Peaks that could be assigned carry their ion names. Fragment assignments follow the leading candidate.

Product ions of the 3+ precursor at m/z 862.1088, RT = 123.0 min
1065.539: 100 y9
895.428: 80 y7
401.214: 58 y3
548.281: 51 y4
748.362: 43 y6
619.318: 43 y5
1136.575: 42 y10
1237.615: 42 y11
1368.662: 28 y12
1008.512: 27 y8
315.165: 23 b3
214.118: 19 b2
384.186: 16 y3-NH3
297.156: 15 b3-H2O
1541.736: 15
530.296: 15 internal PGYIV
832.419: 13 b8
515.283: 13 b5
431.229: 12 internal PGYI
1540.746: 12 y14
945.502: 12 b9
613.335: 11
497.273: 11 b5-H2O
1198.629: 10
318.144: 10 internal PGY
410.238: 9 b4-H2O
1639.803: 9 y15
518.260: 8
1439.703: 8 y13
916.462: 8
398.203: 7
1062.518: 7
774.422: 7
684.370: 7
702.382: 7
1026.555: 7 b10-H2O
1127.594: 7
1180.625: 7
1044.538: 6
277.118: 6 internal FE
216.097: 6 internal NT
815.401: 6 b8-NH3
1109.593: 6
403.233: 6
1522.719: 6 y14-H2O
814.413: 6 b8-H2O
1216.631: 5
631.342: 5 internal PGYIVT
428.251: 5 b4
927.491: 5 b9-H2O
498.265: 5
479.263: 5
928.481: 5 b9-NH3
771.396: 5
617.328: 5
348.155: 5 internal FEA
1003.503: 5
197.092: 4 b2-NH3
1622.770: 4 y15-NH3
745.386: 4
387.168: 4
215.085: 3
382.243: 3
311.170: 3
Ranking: {"VNTLSPGYIVTAMTAGLFEAFPER": "99%"}
Mass error: +0.1 ppm
Bond coverage: 18 of 23
Protein match: Uncharacterized protein (SMACR_04992, A0A8S8ZZE8)
Residues: 270-293
Measured neutral mass: 2583.305 Da
Residues whose order the peaks leave open: V1-N2, P6-Y8, P22-R24

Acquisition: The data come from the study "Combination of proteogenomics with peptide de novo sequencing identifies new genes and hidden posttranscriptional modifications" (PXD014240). Species sampled: Sordaria macrospora. Conditions of this sample: strain: R19027 (wild type); genotype: wild type; genome: PRJNA391581; material: mycelium; time: 7 days; medium: BMM liquid medium; method: trypsin digestion, pH 8. The peptides result from digestion with trypsin.